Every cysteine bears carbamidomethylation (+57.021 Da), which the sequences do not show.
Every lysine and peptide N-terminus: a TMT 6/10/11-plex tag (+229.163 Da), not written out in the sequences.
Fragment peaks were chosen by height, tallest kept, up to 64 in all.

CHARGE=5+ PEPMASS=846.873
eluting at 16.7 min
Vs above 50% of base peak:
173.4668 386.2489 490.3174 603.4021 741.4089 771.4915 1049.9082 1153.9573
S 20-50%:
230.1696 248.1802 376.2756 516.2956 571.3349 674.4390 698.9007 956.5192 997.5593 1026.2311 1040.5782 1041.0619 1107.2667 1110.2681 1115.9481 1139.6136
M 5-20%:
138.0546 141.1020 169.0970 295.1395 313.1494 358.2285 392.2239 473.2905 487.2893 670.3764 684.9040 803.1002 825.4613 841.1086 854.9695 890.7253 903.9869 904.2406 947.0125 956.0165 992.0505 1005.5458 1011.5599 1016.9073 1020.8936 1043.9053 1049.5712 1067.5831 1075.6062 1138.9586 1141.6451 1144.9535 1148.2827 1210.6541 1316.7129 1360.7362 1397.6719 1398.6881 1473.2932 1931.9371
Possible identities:
#1 QSAPGAPGSGKPSQTTVAPIGTRPSVTSAPTNPALNK | fairly high
Calculated monoisotopic mass: 4229.3377 Da
Matched intensity: 63%
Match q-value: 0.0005
Protein match: Uncharacterized protein (CTHT_0006400, G0RYE4)
Position in protein: 319-355
Residues whose order the peaks leave open: S2-A3, P4-G5, P7-K11, P12-Q14, P19-S28, P30-T31
Assignments:
ion	m/z
int(AP-CO)	141.10
int(AP)	169.10
whole tag	230.17
int(PSQ-H2O)	295.14
int(PSQ)	313.15
b1	358.23
y1	376.28
y5^2	386.25
y2-NH3	473.29
y2	490.32
b3	516.30
y3	603.40
b5	670.38
y4	674.44
b11^2	698.90
b6	741.41
y5	771.49
b14^2	854.97
b16-H2O^2	947.01
b16^2	956.02
b16^2 M+1	956.52
b17^2	1005.55
b28^3	1026.23
b29^3	1049.91
y19^2	1075.61
b31^3	1115.95
b32^3	1153.96
y25-NH3^2	1360.74

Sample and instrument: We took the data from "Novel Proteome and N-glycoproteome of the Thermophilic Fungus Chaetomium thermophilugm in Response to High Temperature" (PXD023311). Organism of origin: Thermochaetoides thermophila. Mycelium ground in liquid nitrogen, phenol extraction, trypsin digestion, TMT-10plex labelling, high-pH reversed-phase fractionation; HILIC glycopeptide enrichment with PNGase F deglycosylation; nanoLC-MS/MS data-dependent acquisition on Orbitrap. Experimental condition: strain: CGMCC 3.17990; material: mycelium; medium: CCM medium; time: 3 days growth; temperature: 30, 50 and 55 °C mixed in one TMT set; fraction: 15. For digestion, trypsin was used. Precursors were fragmented using HCD; instrument: Q Exactive Plus.